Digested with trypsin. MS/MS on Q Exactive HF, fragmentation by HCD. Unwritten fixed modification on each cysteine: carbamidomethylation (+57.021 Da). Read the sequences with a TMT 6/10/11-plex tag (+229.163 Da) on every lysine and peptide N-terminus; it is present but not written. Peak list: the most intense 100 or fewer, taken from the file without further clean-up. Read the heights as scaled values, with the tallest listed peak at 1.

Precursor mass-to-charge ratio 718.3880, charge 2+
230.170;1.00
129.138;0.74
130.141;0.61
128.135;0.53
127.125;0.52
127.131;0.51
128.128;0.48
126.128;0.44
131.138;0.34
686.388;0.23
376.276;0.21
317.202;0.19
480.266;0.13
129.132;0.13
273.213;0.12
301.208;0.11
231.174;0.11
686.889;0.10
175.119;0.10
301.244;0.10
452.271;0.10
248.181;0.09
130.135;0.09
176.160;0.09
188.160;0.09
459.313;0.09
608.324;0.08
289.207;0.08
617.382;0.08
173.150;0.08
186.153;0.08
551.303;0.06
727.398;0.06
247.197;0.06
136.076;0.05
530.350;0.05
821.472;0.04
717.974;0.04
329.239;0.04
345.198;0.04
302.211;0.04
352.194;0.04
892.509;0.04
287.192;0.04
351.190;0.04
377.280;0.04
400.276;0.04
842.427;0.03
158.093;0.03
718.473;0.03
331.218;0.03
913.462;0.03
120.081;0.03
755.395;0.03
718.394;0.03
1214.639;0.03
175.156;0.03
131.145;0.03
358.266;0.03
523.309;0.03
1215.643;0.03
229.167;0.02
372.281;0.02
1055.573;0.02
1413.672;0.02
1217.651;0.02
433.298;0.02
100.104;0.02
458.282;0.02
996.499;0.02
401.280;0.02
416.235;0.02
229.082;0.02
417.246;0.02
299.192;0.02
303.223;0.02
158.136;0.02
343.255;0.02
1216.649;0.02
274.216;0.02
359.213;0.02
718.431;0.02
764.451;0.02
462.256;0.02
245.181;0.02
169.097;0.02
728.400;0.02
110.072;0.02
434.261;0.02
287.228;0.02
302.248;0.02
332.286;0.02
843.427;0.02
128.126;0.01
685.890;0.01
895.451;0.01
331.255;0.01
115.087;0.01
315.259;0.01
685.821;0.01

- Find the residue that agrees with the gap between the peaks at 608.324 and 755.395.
  The residue matching the gap of 147.071 is phenylalanine (F), residue mass 147.068.

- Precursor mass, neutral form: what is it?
  The calculation (m/z − 1.00728) × 2 returns 1434.761 Da.

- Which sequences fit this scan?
  SYAGFSAM[Oxidation]K, probability 0.99

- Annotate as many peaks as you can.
  230.170 = cleaved tag, 129.138 = tag reporter, 130.141 = tag reporter, 128.135 = tag reporter, 127.125 = tag reporter, 127.131 = tag reporter, 128.128 = tag reporter, 126.128 = tag reporter, 131.138 = tag reporter, 686.388 = parent-CH4SO++, 376.276 = y1, 317.202 = b1, 480.266 = b2, 129.132 = tag reporter, 231.174 = cleaved tag isotope, 686.889 = parent-CH4SO++ isotope, 452.271 = a2, 130.135 = tag reporter, 459.313 = y2-CH4SO, 608.324 = b4, 289.207 = a1, 617.382 = y4-CH4SO, 551.303 = b3, 727.398 = a5, 136.076 = Imm-Y, 530.350 = y3-CH4SO, 821.472 = y6-CH4SO, 892.509 = y7-CH4SO, 377.280 = y1 isotope, 842.427 = b6, 913.462 = b7, 120.081 = Imm-F, 755.395 = b5, 131.145 = tag reporter, 358.266 = y1-H2O, 523.309 = y2, 1055.573 = y8-CH4SO, 996.499 = b8-CH4SO, 764.451 = y5-CH4SO, 462.256 = b2-H2O, 728.400 = a5 isotope, 843.427 = b6 isotope, 128.126 = tag reporter, 895.451 = b7-H2O

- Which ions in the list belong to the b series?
  b1, b2, b3, b4, b5, b6 and b7.

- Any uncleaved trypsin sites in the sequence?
  The peptide contains none.

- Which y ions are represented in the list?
  y1 and y2.